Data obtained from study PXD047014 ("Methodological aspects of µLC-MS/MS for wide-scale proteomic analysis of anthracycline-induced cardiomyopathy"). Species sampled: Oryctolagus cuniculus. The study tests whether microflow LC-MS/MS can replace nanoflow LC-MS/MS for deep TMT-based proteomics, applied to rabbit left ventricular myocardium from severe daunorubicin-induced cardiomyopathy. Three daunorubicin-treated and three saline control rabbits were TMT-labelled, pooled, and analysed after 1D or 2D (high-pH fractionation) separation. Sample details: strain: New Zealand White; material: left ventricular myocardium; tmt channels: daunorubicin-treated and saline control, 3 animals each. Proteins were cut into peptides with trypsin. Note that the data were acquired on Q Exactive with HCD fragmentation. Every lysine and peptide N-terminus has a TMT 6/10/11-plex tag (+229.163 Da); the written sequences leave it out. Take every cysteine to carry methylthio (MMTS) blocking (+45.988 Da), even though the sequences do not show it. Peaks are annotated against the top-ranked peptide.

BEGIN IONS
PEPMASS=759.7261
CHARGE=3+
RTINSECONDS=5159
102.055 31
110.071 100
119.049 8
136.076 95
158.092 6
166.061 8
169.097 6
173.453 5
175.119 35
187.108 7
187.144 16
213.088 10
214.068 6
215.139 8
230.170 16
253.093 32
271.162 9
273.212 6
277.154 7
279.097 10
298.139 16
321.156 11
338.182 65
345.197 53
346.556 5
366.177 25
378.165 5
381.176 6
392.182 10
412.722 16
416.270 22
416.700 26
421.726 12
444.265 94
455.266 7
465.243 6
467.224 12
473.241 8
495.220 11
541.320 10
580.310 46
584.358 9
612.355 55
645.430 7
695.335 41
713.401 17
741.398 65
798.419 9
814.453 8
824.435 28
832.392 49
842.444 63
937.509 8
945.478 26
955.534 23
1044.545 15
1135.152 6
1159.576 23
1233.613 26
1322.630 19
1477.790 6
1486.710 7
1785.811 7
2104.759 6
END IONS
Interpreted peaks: y1 +R = 175.119; y2 +Y = 338.182; y3 +E = 467.224; y4 +I = 580.310; y5 +D = 695.335; y6 +H = 832.392; y6++ = 416.700; y7 +L = 945.478; y7++ = 473.241; y8 +V = 1044.545; y9 +D = 1159.576; y10 +Y = 1322.630; b1 +D = 345.197; b2 +V = 444.265; b3 +P = 541.320; b4 +A = 612.355; b5 +E = 741.398; b6 +T = 842.444; b7 +L = 955.534; b9 +YD = 1233.613; y1-NH3 = 158.092; y2-NH3 = 321.156; b6-H2O = 824.435; b7-H2O = 937.509; a2 = 416.270; a4 = 584.358; a5 = 713.401; a6 = 814.453; internal-PA = 169.097; internal-TL-CO = 187.144; internal-TL = 215.139; internal-HD = 253.093; internal-LY = 277.154; internal-YD = 279.097; internal-PAE = 298.139; internal-LHD = 366.177; internal-YDV = 378.165; internal-LYD = 392.182; internal-DVLH = 465.243; internal-HDIE = 495.220; immonium E = 102.055; immonium H = 110.071; immonium Y = 136.076; cleaved tag = 230.170
Putative IDs:
1) DVPAETLYDVLHDIEYR [99%]
Chemical formula: C100[13C]4H158N23[15N]O33 | Calculated mass: 2276.1528 Da | Mass error: +1.6 ppm | Matched intensity: 89% | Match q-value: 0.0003 | Source protein: START domain-containing protein 10 (STARD10, G1U032) | Protein positions: 176-192 | Stretches of unproven order: none